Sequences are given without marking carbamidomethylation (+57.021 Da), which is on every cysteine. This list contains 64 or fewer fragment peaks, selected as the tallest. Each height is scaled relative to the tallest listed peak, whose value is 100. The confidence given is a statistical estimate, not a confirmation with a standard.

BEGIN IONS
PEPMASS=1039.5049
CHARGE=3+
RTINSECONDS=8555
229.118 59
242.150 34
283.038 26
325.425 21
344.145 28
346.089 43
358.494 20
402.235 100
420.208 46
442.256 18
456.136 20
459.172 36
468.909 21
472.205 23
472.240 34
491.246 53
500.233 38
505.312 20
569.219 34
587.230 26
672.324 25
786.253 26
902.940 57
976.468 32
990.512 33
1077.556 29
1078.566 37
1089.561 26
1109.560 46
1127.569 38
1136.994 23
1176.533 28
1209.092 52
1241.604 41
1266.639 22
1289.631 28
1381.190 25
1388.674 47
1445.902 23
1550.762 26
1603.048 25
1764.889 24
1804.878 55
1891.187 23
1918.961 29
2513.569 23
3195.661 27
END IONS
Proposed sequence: GAIDDDIAEADIISTVEFNHSGELLATGDK (confidence 0.90)
PTMs: none
Chemical formula: C133H210N34O52
Calculated monoisotopic mass: 3115.4833 Da
Protein: Serine/threonine-protein phosphatase 2A 55 kDa regulatory subunit B (A0A671XV86)
Position in protein: 20-49
Protein's organism: Sparus aurata
Precursor neutral mass: 3115.493 Da
Annotation: y17^2 902.940, y17 1804.878, y5 491.246, y23^2 1209.092, y13 1388.674, y11-H2O 1109.560, y4 420.208, DDD internal 346.089, y12 1241.604, y11 1127.569, IDDD internal 459.172, b6-H2O 569.219, b3 242.150, y10 990.512, IDD internal 344.145, b6 587.230, b5 472.205

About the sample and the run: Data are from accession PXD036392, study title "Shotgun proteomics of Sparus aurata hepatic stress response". Source species: Sparus aurata. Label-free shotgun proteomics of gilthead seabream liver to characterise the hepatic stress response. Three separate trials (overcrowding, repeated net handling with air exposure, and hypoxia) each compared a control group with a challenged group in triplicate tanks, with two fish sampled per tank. The sample: material: liver; trial: overcrowding; time: 54 days. Enzymatic digestion was performed using trypsin. MS instrument: Q Exactive.